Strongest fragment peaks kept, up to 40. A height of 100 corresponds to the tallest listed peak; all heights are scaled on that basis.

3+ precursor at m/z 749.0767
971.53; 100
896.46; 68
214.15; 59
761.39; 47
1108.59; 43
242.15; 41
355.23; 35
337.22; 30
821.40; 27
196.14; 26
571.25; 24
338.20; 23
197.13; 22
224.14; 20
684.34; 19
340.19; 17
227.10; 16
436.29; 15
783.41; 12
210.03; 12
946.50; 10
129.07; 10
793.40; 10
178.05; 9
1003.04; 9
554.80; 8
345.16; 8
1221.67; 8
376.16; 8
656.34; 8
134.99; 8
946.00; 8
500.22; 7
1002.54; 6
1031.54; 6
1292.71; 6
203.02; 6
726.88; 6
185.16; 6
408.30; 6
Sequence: QILVPELC[+57.0215]AIHPIPASLW[+31.9898]R
Probability: 0.85
Alternatives: none found
Chemical formula: C103H165N27O27S | Calculated monoisotopic mass: 2244.2089 Da | Precursor mass error: -0.3 ppm | Intensity explained: 84% | Backbone bonds with an ion: 10 of 18 | From protein: Endoribonuclease Dicer (Dicer1, Q8R418) | Stretches of unproven order: Q1-I2, P5-E6, P12-I13, P14-R19
What each peak is:
y(6): 761.39
y(8): 971.53
y(9): 1108.59
y(9)²⁺: 554.80
y(10): 1221.67
y(11): 1292.71
y(12)²⁺: 726.88
y(13)²⁺: 783.41
y(15)²⁺: 896.46
y(16)²⁺: 946.00
y(17)²⁺: 1002.54
b(2): 242.15
b(3): 355.23
y(2)-NH3: 376.16
b(2)-H2O: 224.14
b(3)-H2O: 337.22
b(3)-NH3: 338.20
b(4)-H2O: 436.29
a(2): 214.15
int VP: 197.13
int PE: 227.10
int PEL: 340.19
int LC[+57.0215]A: 345.16
int PELC[+57.0215]: 500.22
int PELC[+57.0215]A: 571.25
int PELC[+57.0215]AI: 684.34
y(16)²⁺ M+1: 946.50
y(17)²⁺ M+1: 1003.04

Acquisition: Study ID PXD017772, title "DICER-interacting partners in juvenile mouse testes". The sample derives from Mus musculus. Proteins were subjected to digestion with trypsin. Mass spectrometer: Q Exactive HF-X. Fragmentation method: HCD.